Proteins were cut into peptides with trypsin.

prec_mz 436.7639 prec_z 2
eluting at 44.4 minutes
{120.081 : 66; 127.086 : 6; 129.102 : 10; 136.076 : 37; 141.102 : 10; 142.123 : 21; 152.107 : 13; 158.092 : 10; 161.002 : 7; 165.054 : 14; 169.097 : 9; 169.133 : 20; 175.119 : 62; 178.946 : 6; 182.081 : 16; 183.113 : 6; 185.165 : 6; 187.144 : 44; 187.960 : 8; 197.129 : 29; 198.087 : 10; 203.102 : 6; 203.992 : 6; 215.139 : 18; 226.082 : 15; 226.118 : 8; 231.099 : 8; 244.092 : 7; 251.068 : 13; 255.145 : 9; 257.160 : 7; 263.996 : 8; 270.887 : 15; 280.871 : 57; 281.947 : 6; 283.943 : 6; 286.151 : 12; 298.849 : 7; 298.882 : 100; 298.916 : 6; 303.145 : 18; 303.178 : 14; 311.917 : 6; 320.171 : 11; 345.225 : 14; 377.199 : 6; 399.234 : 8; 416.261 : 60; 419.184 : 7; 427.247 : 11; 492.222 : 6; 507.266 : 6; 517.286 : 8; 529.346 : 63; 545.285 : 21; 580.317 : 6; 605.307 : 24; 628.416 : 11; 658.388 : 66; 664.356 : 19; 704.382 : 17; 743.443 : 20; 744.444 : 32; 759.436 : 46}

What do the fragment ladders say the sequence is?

Precursor neutral mass is 871.513 Da (m/z 436.7639, charge state 2+).

y-ion series, C-terminus onward, starting at 19.018 (water plus a proton):
y1 175.119: +156.101 = R
y2 303.178: +128.059 = Q
y3 416.261: +113.083 = L/I
y4 529.346: +113.085 = L/I
y5 658.388: +129.042 = E
y6 759.436: +101.048 = T
Whole peptide (MH+) minus the last y ion: 113.08 = L/I

Assigned peptide LTELLQR, theoretical mass 871.513 Da. Telling L from I takes more than these masses.

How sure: 99%
Peak labels: 158.092 = y1-NH3; 175.119 = y1; 187.144 = a2; 197.129 = b2-H2O; 215.139 = b2; 286.151 = y2-NH3; 303.178 = y2; 399.234 = y3-NH3; 416.261 = y3; 529.346 = y4; 658.388 = y5; 759.436 = y6